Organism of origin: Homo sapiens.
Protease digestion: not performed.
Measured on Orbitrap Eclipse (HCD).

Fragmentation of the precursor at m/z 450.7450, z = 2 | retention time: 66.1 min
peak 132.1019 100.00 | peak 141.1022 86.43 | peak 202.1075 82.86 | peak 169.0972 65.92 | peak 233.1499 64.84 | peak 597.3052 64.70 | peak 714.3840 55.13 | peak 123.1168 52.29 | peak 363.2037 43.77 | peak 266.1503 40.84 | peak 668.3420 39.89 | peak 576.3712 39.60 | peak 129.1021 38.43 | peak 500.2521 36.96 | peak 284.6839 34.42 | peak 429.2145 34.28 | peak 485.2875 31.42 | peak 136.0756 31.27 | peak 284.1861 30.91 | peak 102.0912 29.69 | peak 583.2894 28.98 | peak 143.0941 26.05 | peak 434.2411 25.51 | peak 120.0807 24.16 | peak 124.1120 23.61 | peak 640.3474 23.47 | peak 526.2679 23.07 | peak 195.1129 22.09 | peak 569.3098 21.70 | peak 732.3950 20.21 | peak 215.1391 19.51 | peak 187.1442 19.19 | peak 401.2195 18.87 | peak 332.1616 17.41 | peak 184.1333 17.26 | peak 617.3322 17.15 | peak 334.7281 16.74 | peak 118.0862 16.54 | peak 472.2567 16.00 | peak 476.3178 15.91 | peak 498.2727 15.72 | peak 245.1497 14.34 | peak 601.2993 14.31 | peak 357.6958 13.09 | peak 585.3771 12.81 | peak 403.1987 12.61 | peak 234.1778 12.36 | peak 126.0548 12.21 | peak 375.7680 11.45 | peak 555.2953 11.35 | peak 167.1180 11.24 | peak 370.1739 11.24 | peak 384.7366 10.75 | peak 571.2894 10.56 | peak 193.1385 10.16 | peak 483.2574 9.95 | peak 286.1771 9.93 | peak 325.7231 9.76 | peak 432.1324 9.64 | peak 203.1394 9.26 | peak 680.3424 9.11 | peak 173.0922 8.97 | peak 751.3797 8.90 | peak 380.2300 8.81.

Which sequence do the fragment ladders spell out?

For the precursor at m/z 450.7450 in charge state 2+, the neutral mass is 899.475 Da.

Reading from the C-terminal end, the y series starts at water plus a proton (19.018):
y1 132.1019: +113.0841 = L/I
y2 233.1499: +101.0480 = T
y? 732.3950: +499.2451 = a gap that this step does not resolve
What remains between the final y ion and the whole peptide (MH+)? 168.09 = a gap consistent with A + P

With a proton (1.007) as the starting point, the b ladder from the N-terminus reads:
b2 169.0972: +168.0899 = a gap consistent with A + P
b3 266.1503: +97.0531 = P
b4 363.2037: +97.0534 = P
b5 434.2411: +71.0374 = A
b6 597.3052: +163.0641 = Y
b7 668.3420: +71.0368 = A
What is left from the last b ion to MH+ less water: 214.13 = a gap consistent with L/I + T

These steps get as far as <168.0899>PPAYATL, leaving the gaps open. Any L could be I.

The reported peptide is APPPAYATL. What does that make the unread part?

The gap of 168.0899 is AP, calculated 168.090.
Peptide mass: 899.475 Da (calculated).

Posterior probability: 0.99
Fragment assignments: 132.10 y1; 136.08 imm Y; 141.10 a2; 167.12 int(PP-CO); 169.10 b2; 173.09 int(AT); 195.11 int(PP); 215.14 y2-H2O; 233.15 y2; 266.15 b3; 286.18 y3-H2O; 332.16 int(PAY); 363.20 b4; 403.20 int(PAYA); 429.21 int(PPAY); 434.24 b5; 500.25 int(PPAYA); 526.27 int(PPPAY); 569.31 a6; 597.31 b6; 601.30 int(PPAYAT); 617.33 y6-H2O; 640.35 a7; 668.34 b7; 714.38 y7-H2O; 732.40 y7; 751.38 b8-H2O